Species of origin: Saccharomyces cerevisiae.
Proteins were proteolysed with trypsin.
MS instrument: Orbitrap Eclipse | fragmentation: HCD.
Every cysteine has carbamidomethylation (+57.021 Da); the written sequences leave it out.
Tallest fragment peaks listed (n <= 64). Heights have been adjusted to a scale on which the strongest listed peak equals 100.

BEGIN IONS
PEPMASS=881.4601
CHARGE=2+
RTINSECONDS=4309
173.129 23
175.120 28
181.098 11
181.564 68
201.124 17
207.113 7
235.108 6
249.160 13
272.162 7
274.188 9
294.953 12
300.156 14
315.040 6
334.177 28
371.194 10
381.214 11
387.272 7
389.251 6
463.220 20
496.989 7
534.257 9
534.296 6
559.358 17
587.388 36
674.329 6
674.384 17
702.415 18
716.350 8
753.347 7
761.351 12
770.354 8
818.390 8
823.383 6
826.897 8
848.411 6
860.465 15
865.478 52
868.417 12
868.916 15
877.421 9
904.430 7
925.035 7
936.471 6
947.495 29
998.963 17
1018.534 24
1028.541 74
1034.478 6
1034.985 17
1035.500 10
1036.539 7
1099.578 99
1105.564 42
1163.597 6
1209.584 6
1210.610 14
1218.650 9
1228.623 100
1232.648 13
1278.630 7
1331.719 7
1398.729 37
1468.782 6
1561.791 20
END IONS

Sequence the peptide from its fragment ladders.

A neutral mass of 1760.906 Da follows from the precursor at m/z 881.4601 with charge 2+.

y series, C-terminal end first, starting from the mass of water plus a proton (19.018):
y1 175.120: +156.102 = R
y2 274.188: +99.068 = V
y3 387.272: +113.084 = L/I
y5 587.388: +200.116 = a mass that would fit L/I + S, or T + V
y6 702.415: +115.027 = D
y7 865.478: +163.063 = Y
y8 1028.541: +163.063 = Y
y9 1099.578: +71.037 = A
y10 1228.623: +129.045 = E
y ion 1398.729: +170.106 = a mass that would fit A + V, or G + L/I
y ion 1561.791: +163.062 = Y
The last y ion falls 200.12 short of MH+, which corresponds to a mass that would fit L/I + S, or T + V

From the N-terminus, the b series, with one proton (1.007) as its origin:
b2 201.124: +200.117 = a mass that would fit L/I + S, or T + V
b ion 534.296: +333.172 = a gap, not read here

Combined: [gap 200.117]Y[gap 170.106]EAYYD[gap 200.116]LVR. These steps give only the mass of each gap. Read L as L or I.

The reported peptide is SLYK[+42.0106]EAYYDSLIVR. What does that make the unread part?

SL accounts for the 200.117 gap (calc. 200.116).
K[+42.0106] accounts for the 170.106 gap (calc. 170.106).
SL accounts for the 200.116 gap (calc. 200.116).
The peptide's calculated mass is 1760.899 Da.

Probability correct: 0.99
Fragment matches:
a(2): 173.129
y(1): 175.120
b(2): 201.124
internal AY-28: 207.113
internal AY: 235.108
internal K[+42.0106]E-28: 272.162
y(2): 274.188
internal K[+42.0106]E: 300.156
internal YK[+42.0106]: 334.177
internal K[+42.0106]EA: 371.194
y(3): 387.272
internal YK[+42.0106]E: 463.220
internal YK[+42.0106]EA: 534.257
b(4): 534.296
y(5): 587.388
y(6): 702.415
y(7): 865.478
y(8): 1028.541
y(9): 1099.578
y(10)-18: 1210.610
y(10): 1228.623
y(11): 1398.729
y(12): 1561.791